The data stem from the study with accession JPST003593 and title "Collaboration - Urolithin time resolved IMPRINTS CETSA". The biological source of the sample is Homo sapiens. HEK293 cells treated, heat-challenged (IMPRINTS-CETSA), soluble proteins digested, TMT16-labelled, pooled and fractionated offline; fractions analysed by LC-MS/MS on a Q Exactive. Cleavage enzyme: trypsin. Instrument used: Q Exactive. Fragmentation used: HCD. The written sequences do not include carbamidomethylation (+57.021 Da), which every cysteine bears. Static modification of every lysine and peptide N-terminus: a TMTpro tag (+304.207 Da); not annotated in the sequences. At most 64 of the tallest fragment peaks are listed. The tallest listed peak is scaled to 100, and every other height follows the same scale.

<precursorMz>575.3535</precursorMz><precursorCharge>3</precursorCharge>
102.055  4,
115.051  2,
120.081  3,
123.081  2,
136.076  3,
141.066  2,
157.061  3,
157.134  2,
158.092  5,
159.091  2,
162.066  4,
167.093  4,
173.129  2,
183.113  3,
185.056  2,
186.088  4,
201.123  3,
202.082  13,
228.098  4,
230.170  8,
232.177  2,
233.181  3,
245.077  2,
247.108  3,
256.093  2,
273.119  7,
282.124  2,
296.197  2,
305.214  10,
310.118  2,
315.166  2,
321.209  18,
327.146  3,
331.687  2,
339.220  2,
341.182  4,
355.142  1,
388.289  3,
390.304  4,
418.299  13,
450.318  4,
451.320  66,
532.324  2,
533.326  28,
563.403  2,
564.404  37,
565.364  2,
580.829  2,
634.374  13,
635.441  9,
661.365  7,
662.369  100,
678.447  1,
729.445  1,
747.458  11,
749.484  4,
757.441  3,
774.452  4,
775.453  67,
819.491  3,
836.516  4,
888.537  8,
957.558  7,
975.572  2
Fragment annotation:
451.320	y1 +K
564.404	y2 +L
635.441	y3 +A
749.484	y4 +N
836.516	y5 +S
418.299	b1 +I
533.326	b2 +N(+0.98)
662.369	b3 +E
775.453	b4 +I
888.537	b5 +L
975.572	b6 +S
819.491	y5-NH3
757.441	b4-H2O
957.558	b6-H2O
390.304	a1
634.374	a3
747.458	a4
158.092	internal NA-CO
173.129	internal LS-CO
183.113	internal LS-H2O
186.088	internal NA
201.123	internal LS
202.082	internal SN
245.077	internal N(+0.98)E
273.119	internal SNA
315.166	internal LSN
102.055	immonium E
305.214	intact tag
Suggested sequence: IN(+0.98)EILSNALK
Posterior probability: 99%
Calculated monoisotopic mass: 1723.0377 Da
Precursor mass error: +0.6 ppm
Taxon: Homo sapiens
Precursor neutral mass: 1723.039 Da
Order not fixed by the main ion series: none